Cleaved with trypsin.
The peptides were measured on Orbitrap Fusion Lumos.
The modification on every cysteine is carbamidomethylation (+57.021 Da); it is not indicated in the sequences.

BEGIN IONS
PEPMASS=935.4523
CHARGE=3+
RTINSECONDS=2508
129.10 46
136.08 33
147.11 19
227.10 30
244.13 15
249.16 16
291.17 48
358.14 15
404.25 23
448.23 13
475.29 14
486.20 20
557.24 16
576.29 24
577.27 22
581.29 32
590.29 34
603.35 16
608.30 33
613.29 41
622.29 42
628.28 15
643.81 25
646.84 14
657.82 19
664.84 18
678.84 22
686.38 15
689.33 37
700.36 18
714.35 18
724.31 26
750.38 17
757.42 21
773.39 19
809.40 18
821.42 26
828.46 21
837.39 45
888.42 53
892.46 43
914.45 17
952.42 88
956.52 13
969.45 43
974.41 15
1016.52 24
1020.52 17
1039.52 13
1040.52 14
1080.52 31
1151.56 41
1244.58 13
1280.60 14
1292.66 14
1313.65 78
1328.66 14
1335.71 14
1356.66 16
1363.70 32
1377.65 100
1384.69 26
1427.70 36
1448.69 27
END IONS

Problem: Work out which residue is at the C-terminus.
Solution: Lysine, K.

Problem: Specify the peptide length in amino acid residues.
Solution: The peptide has 24 residues.

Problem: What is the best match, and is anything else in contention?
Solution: RYQEM(ox)IDKYIAPEMQAAM(ox)QAIGSK
Posterior probability: 99%

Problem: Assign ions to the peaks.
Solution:
| m/z | ion |
|---|---|
| 1377.65 | y13+ |
| 952.42 | b7+ |
| 1313.65 | y13-CH4SO+ |
| 888.42 | b7-CH4SO+ |
| 291.17 | y3+ |
| 129.10 | y1-H2O+ |
| 837.39 | b6+ |
| 892.46 | y9+ |
| 622.29 | b9++ |
| 613.29 | b9-H2O++ |
| 1151.56 | y11+ |
| 689.33 | y13++ |
| 1427.70 | b11+ |
| 136.08 | immonium Y |
| 1363.70 | b11-CH4SO+ |
| 1080.52 | b8+ |
| 227.10 | internal PE |
| 1448.69 | y14+ |
| 1384.69 | y14-CH4SO+ |
| 724.31 | b5+ |
| 821.42 | y8+ |
| 1016.52 | b8-CH4SO+ |
| 576.29 | y11++ |
| 404.25 | y4+ |
| 577.27 | b4+ |
| 678.84 | b10++ |
| 757.42 | y8-CH4SO+ |
| 828.46 | y9-CH4SO+ |
| 486.20 | internal PEMQ |
| 147.11 | y1+ |
| 773.39 | b6-CH4SO+ |
| 809.40 | a6+ |
| 714.35 | b11++ |
| 750.38 | y7+ |
| 1020.52 | y10+ |
| 1356.66 | b10+ |
| 603.35 | y6+ |
| 557.24 | internal PEMQA |
| 358.14 | internal PEM |
| 628.28 | internal PEMQAA |
| 244.13 | internal DK |
| 686.38 | y7-CH4SO+ |
| 1292.66 | b10-CH4SO+ |
| 1280.60 | y12+ |
| 475.29 | y5+ |
| 1328.66 | a10+ |
| 448.23 | b3+ |
| 956.52 | y10-CH4SO+ |

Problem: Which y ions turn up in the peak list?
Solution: y1, y3, y4, y5, y6, y7, y8, y9, y10, y11, y12, y13 and y14.

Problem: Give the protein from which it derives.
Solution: YfhO family protein (CTM58_01005, A0A2M8TS86), residues 614 to 637 (not unique: other genes encoding it, 10).